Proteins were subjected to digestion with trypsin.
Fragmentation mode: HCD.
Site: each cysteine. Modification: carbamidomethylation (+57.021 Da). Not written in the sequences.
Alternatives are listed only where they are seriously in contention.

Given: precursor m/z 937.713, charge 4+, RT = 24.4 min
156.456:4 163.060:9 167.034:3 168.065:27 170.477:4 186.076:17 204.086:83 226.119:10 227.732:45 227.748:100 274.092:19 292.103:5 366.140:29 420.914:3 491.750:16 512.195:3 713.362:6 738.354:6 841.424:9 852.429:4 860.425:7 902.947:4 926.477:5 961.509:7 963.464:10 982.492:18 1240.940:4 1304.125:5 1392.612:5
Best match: VM(ox)QPQLQPQPQQQQQPQPQQQQQPPQQEQQK (60%); alternatively anything else (40%)
Ions assigned:
- 982.492: y8
- 491.750: y8²⁺
- 841.424: b7
- 860.425: y14²⁺
- 713.362: b6